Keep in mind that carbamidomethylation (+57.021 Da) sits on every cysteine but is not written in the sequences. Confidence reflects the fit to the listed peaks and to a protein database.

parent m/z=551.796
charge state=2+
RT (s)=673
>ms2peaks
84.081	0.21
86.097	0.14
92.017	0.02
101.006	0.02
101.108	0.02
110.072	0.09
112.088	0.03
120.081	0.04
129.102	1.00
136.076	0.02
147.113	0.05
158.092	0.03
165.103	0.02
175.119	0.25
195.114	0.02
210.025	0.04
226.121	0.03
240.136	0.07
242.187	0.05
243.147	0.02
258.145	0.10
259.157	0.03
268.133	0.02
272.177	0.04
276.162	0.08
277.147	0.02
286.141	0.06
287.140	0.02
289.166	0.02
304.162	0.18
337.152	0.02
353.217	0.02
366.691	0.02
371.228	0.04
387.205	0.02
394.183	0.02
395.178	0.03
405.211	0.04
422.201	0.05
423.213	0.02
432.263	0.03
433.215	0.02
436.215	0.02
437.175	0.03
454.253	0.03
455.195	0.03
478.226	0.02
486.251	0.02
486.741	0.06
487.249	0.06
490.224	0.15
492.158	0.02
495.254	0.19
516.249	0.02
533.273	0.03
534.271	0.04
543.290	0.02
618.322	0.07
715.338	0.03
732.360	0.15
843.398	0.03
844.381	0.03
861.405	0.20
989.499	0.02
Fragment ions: y1+ = 175.119, immonium K-NH3 = 84.081, y7+ = 861.405, y8++ = 495.254, y2+ = 304.162, y6+ = 732.360, y4+ = 490.224, immonium L/I = 86.097, int(KE) = 258.145, int(KE-H2O) = 240.136, y5+ = 618.322, y8-NH3++ = 486.741, b2+ = 242.187, y7-H2O++ = 422.201, b3+ = 371.228, y7-H2O+ = 843.398, immonium R-NH3 = 112.088, y6-NH3+ = 715.338, y1-NH3+ = 158.092, y7-NH3+ = 844.381, y6++ = 366.691, int(NK) = 243.147, parent-NH3++ = 543.290, y8-H2O++ = 486.251, immonium K = 101.108, y8+ = 989.499, b3-H2O+ = 353.217
Proposed sequence: IKENKGEER - high
Mods: none
Chemical formula: C45H79N15O17
Calculated mass: 1101.5778 Da
Backbone bonds with an ion: 7 of 8
From protein: Hexokinase-2 (Hk2, O08528)

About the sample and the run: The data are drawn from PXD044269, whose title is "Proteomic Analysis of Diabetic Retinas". Sample origin: Mus musculus. The sample: strain: C57BL/6J; material: retina; extract: global proteome (no glycan enrichment). The enzyme used for digestion was trypsin. MS/MS on LTQ Orbitrap Velos, fragmentation by HCD.